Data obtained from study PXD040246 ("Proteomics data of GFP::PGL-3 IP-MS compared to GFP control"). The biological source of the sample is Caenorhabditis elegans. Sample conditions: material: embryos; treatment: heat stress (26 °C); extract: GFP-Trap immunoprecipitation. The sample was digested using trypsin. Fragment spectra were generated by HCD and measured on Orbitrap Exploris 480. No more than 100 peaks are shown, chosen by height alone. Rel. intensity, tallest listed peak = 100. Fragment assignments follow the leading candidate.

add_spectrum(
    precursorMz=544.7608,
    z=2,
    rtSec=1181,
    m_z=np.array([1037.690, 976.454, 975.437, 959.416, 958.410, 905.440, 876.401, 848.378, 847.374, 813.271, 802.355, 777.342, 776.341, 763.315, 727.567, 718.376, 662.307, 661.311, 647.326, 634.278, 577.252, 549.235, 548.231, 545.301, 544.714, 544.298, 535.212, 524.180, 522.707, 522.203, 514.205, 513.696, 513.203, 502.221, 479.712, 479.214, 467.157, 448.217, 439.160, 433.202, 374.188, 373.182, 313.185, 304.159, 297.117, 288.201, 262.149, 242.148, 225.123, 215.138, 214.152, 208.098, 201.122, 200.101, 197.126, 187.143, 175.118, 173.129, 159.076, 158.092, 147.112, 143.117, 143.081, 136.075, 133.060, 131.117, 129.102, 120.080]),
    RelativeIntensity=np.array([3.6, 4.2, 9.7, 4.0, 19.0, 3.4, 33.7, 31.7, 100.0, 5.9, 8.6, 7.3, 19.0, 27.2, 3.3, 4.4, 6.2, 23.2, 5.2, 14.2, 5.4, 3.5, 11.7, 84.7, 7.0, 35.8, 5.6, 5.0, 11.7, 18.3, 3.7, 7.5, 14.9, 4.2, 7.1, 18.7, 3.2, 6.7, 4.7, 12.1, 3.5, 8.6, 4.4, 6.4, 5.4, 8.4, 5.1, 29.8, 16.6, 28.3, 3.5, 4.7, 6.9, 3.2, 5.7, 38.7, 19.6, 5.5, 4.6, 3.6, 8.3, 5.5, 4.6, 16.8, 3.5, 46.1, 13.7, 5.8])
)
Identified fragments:
mz,ion
175.118,y1
304.159,y2
433.202,y3
548.231,y4
661.311,y5
776.341,y6
847.374,y7
975.437,y8
242.148,b2
313.185,b3
158.092,y1-NH3
958.410,y8-NH3
479.214,y8-H2O++
225.123,b2-NH3
214.152,a2
200.101,internal QA
479.712,y8-H2O++ isotope
549.235,y4 isotope
777.342,y6 isotope
848.378,y7 isotope
959.416,y8-NH3 isotope
Possible identities:
1) LQADLDEER, probability 90%
Precursor mass error: -6.9 ppm; Explained intensity: 38%; Backbone bonds with an ion: 8 of 8; Organism: Caenorhabditis elegans; Precursor neutral mass: 1087.507 Da